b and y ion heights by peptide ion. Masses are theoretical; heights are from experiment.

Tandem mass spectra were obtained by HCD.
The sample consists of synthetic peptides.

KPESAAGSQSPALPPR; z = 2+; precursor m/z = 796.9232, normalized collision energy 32
#1 [175.119, 141] = y1
#2 [226.155, 306] = b2
#3 [355.198, 153] = b3
#4 [369.224, 1000] = y3
#5 [442.230, 94] = b4
#6 [513.267, 141] = b5
#7 [584.304, 153] = b6
#8 [650.398, 165] = y6
#9 [732.876, 294] = y15²⁺
#10 [737.430, 247] = y7
#11 [865.489, 141] = y8
#12 [952.521, 141] = y9
#13 [1009.543, 529] = y10
#14 [1080.580, 588] = y11
#15 [1151.617, 212] = y12
#16 [1224.622, 341] = b13
#17 [1238.649, 518] = y13
#18 [1367.691, 447] = y14
#19 [1464.744, 494] = y15

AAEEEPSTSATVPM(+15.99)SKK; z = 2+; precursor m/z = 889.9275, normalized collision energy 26
#1 [401.167, 222] = b4
#2 [530.209, 444] = b5
#3 [606.328, 1000] = y5
#4 [625.326, 556] = y12²⁺
#5 [689.848, 222] = y13²⁺
#6 [754.369, 222] = y14²⁺
#7 [818.890, 222] = y15²⁺
#8 [964.513, 222] = y9
#9 [1173.527, 222] = b12
#10 [1249.646, 1000] = y12

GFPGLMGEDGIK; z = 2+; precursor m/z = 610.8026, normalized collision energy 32
#1 [147.113, 80] = y1
#2 [205.097, 40] = b2
#3 [317.218, 110] = y3
#4 [359.171, 10] = b4
#5 [432.245, 50] = y4
#6 [472.255, 10] = b5
#7 [508.758, 1000] = y10²⁺
#8 [561.288, 20] = y5
#9 [618.309, 230] = y6
#10 [749.350, 270] = y7
#11 [862.434, 130] = y8
#12 [919.455, 300] = y9
#13 [1016.508, 160] = y10

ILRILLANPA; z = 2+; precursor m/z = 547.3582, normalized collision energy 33
#1 [187.108, 1000] = y2
#2 [227.175, 30] = b2
#3 [301.151, 50] = y3
#4 [383.277, 30] = b3
#5 [496.361, 20] = b4
#6 [609.445, 90] = b5
#7 [722.529, 110] = b6
#8 [793.566, 220] = b7
#9 [867.541, 10] = y8
#10 [907.609, 720] = b8

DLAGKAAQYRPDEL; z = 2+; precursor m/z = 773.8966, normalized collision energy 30
#1 [229.118, 530] = b2
#2 [300.155, 230] = b3
#3 [357.177, 120] = b4
#4 [485.272, 110] = b5
#5 [556.309, 200] = b6
#6 [595.812, 220] = y10²⁺
#7 [624.323, 500] = y11²⁺
#8 [659.841, 700] = y12²⁺
#9 [716.383, 400] = y13²⁺
#10 [991.484, 430] = y8
#11 [1062.521, 1000] = y9
#12 [1190.616, 120] = y10
#13 [1247.638, 400] = y11
#14 [1318.675, 190] = y12

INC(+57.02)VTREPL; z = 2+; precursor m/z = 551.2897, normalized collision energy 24
#1 [132.102, 30] = y1
#2 [228.134, 480] = b2
#3 [229.155, 660] = y2
#4 [358.197, 50] = y3
#5 [388.165, 340] = b3
#6 [437.216, 100] = b7²⁺
#7 [437.726, 310] = y7²⁺
#8 [485.742, 190] = b8²⁺
#9 [487.233, 90] = b4
#10 [494.748, 420] = y8²⁺
#11 [514.298, 180] = y4
#12 [588.281, 30] = b5
#13 [615.346, 700] = y5
#14 [714.414, 470] = y6
#15 [744.382, 120] = b6
#16 [873.425, 560] = b7
#17 [874.445, 1000] = y7
#18 [988.488, 230] = y8

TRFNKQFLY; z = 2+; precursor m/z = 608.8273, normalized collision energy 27
#1 [182.081, 100] = y1
#2 [258.156, 110] = b2
#3 [295.165, 250] = y2
#4 [324.185, 20] = b5²⁺
#5 [388.214, 110] = b6²⁺
#6 [405.224, 40] = b3
#7 [442.234, 50] = y3
#8 [461.748, 500] = b7²⁺
#9 [518.290, 1000] = b8²⁺
#10 [519.267, 260] = b4
#11 [558.303, 20] = y8²⁺
#12 [570.292, 30] = y4
#13 [647.362, 320] = b5
#14 [698.387, 30] = y5
#15 [775.421, 400] = b6
#16 [922.489, 240] = b7
#17 [959.499, 30] = y7
#18 [1035.573, 40] = b8

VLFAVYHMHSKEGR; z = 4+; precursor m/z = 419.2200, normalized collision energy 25
#1 [175.119, 10] = y1
#2 [213.160, 140] = b2
#3 [232.140, 60] = y2
#4 [288.659, 30] = y5²⁺
#5 [327.828, 10] = y8³⁺
#6 [357.188, 30] = y6²⁺
#7 [361.183, 40] = y3
#8 [382.182, 50] = y9³⁺
#9 [415.205, 130] = y10³⁺
#10 [422.708, 80] = y7²⁺
#11 [438.884, 210] = y11³⁺
#12 [487.907, 600] = y12³⁺
#13 [489.278, 30] = y4
#14 [491.238, 280] = y8²⁺
#15 [525.601, 110] = y13³⁺
#16 [572.769, 620] = y9²⁺
#17 [576.310, 80] = y5
#18 [622.304, 800] = y10²⁺
#19 [657.822, 1000] = y11²⁺
#20 [713.369, 110] = y6
#21 [731.356, 190] = y12²⁺
#22 [844.409, 90] = y7
#23 [981.468, 20] = y8

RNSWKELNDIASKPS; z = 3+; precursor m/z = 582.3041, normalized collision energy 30
#1 [106.050, 30] = y1
#2 [203.103, 1000] = y2
#3 [271.151, 20] = b2
#4 [331.198, 60] = y3
#5 [358.183, 30] = b3
#6 [401.204, 150] = b6²⁺
#7 [418.230, 50] = y4
#8 [457.746, 190] = b7²⁺
#9 [489.267, 190] = y5
#10 [514.767, 80] = b8²⁺
#11 [544.263, 200] = b4
#12 [572.281, 300] = b9²⁺
#13 [602.351, 90] = y6
#14 [628.823, 70] = b10²⁺
#15 [664.341, 70] = b11²⁺
#16 [672.358, 110] = b5
#17 [694.364, 20] = y12²⁺
#18 [707.857, 80] = b12²⁺
#19 [717.378, 70] = y7
#20 [771.905, 320] = b13²⁺
#21 [801.400, 80] = b6
#22 [831.421, 70] = y8
#23 [914.484, 40] = b7
#24 [944.505, 40] = y9
#25 [1028.527, 10] = b8
#26 [1143.554, 30] = b9
#27 [1256.638, 20] = b10
#28 [1327.675, 40] = b11
#29 [1414.707, 10] = b12

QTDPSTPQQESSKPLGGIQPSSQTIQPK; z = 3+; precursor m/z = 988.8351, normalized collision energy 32
#1 [147.113, 61] = y1
#2 [230.114, 342] = b2
#3 [244.166, 671] = y2
#4 [345.140, 293] = b3
#5 [372.224, 195] = y3
#6 [442.193, 37] = b4
#7 [485.308, 61] = y4
#8 [493.269, 122] = y9²⁺
#9 [529.225, 37] = b5
#10 [557.299, 24] = y10²⁺
#11 [586.356, 110] = y5
#12 [630.273, 171] = b6
#13 [642.351, 12] = y12²⁺
#14 [714.414, 49] = y6
#15 [775.930, 134] = y15²⁺
#16 [801.446, 73] = y7
#17 [839.978, 61] = y16²⁺
#18 [855.384, 37] = b8
#19 [883.494, 24] = y17²⁺
#20 [888.479, 73] = y8
#21 [926.458, 49] = b18²⁺
#22 [927.010, 98] = y18²⁺
#23 [985.531, 1000] = y9
#24 [991.531, 73] = y19²⁺
#25 [1055.561, 73] = y20²⁺
#26 [1113.590, 183] = y10
#27 [1119.590, 24] = y21²⁺
#28 [1168.116, 744] = y22²⁺
#29 [1218.640, 61] = y23²⁺
#30 [1226.674, 37] = y11
#31 [1262.156, 49] = y24²⁺
#32 [1283.695, 73] = y12
#33 [1286.550, 12] = b12
#34 [1310.682, 268] = y25²⁺
#35 [1340.717, 134] = y13
#36 [1368.196, 61] = y26²⁺
#37 [1453.801, 12] = y14
#38 [1550.854, 354] = y15

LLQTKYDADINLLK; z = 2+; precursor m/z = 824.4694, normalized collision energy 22
#1 [147.113, 80] = y1
#2 [227.175, 220] = b2
#3 [260.197, 200] = y2
#4 [355.234, 390] = b3
#5 [456.282, 210] = b4
#6 [487.324, 90] = y4
#7 [584.377, 270] = b5
#8 [600.408, 500] = y5
#9 [638.333, 320] = b11²⁺
#10 [647.356, 70] = y11²⁺
#11 [694.875, 400] = b12²⁺
#12 [711.385, 800] = y12²⁺
#13 [715.435, 60] = y6
#14 [747.440, 260] = b6
#15 [767.927, 100] = y13²⁺
#16 [786.472, 90] = y7
#17 [862.467, 110] = b7
#18 [901.499, 340] = y8
#19 [1048.531, 340] = b9
#20 [1064.562, 1000] = y9
#21 [1192.657, 100] = y10
#22 [1275.658, 80] = b11
#23 [1293.705, 230] = y11

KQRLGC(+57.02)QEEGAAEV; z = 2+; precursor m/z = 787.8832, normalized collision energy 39
#1 [118.086, 315] = y1
#2 [247.129, 130] = y2
#3 [257.161, 74] = b2
#4 [318.166, 111] = y3
#5 [413.262, 389] = b3
#6 [436.232, 389] = b7²⁺
#7 [500.753, 537] = b8²⁺
#8 [526.346, 204] = b4
#9 [565.275, 519] = b9²⁺
#10 [583.367, 185] = b5
#11 [593.785, 1000] = b10²⁺
#12 [629.304, 796] = b11²⁺
#13 [664.822, 296] = b12²⁺
#14 [729.344, 74] = b13²⁺
#15 [743.398, 185] = b6
#16 [871.457, 407] = b7
#17 [1000.499, 611] = b8
#18 [1129.542, 426] = b9
#19 [1186.563, 204] = b10
#20 [1257.600, 241] = b11
#21 [1328.638, 148] = b12

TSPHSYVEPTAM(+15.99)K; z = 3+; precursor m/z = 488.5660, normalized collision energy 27
#1 [147.113, 20] = y1
#2 [189.087, 210] = b2
#3 [282.147, 640] = y5²⁺
#4 [294.148, 70] = y2
#5 [337.151, 30] = b6²⁺
#6 [365.185, 110] = y3
#7 [386.685, 90] = b7²⁺
#8 [423.199, 30] = b4
#9 [451.206, 90] = b8²⁺
#10 [466.233, 140] = y4
#11 [510.231, 30] = b5
#12 [563.286, 1000] = y5
#13 [585.775, 10] = b11²⁺
#14 [589.779, 90] = y10²⁺
#15 [638.306, 350] = y11²⁺
#16 [673.294, 130] = b6
#17 [681.822, 40] = y12²⁺
#18 [692.328, 110] = y6
#19 [772.362, 240] = b7
#20 [791.397, 40] = y7
#21 [901.405, 130] = b8
#22 [954.460, 10] = y8
#23 [1041.492, 60] = y9